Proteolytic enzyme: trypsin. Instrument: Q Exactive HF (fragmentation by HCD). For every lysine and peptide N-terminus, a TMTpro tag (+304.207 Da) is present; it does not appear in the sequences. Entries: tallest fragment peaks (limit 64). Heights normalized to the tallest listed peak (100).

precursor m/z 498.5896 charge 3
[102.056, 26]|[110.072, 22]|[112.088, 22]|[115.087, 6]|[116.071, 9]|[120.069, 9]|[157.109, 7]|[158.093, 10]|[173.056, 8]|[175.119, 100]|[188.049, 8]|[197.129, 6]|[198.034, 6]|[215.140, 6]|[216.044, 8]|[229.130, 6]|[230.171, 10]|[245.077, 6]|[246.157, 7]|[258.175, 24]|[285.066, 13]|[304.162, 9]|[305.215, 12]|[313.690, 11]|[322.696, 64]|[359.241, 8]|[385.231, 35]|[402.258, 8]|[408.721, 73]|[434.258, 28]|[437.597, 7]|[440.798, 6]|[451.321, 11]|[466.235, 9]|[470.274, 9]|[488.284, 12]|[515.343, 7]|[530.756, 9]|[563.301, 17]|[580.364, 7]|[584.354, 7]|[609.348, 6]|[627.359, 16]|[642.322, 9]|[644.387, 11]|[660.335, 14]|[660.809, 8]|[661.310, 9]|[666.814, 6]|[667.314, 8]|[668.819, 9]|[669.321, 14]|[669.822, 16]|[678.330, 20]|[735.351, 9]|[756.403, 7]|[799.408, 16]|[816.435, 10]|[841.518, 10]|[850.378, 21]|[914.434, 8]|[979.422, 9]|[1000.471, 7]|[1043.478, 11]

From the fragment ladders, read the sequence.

With m/z 498.5896 and charge 3+, the precursor has a neutral mass of 1492.747 Da.

The y-ion series, read from the C-terminus, with a start of 19.018 (water plus a proton):
y1 175.119: +156.101 = R
y3 402.258: +227.139 = a mass that would fit A + R, or L/I + N, or Q + V
y4 515.343: +113.085 = L/I
y5 644.387: +129.044 = E
y7 816.435: +172.048 = a mass that would fit D + G
From the final y ion to the full peptide (MH+): 677.32 = a stretch of undetermined residues

The b series goes from the N-terminus, and its starting value is a proton (1.007):
b1 434.258: +433.251 = E with the terminal +304.21
b2 563.301: +129.043 = E
b3 678.330: +115.029 = D
b4 735.351: +57.021 = G
b5 850.378: +115.027 = D
b6 979.422: +129.044 = E

Sequence with mass gaps: EEDGDEL(227.139 Da)R. L = Leu or Ile.

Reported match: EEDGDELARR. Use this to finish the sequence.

227.139 = AR (calculated 227.138)
Peptide mass: 1492.744 Da (calculated).

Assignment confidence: high, 99%
Ions assigned: {"175.119": "y(1)", "402.258": "y(3)", "515.343": "y(4)", "258.175": "y(4)^2+", "644.387": "y(5)", "322.696": "y(5)^2+", "816.435": "y(7)", "408.721": "y(7)^2+", "466.235": "y(8)^2+", "530.756": "y(9)^2+", "434.258": "b(1)", "563.301": "b(2)", "678.330": "b(3)", "735.351": "b(4)", "850.378": "b(5)", "979.422": "b(6)", "157.109": "y(1)-H2O", "158.093": "y(1)-NH3", "385.231": "y(3)-NH3", "627.359": "y(5)-NH3", "313.690": "y(5)-H2O^2+", "799.408": "y(7)-NH3", "914.434": "y(8)-NH3", "1043.478": "y(9)-NH3", "173.056": "int DG", "245.077": "int ED", "470.274": "int ELAR", "102.056": "immonium E", "112.088": "immonium R-NH3", "305.215": "intact tag"}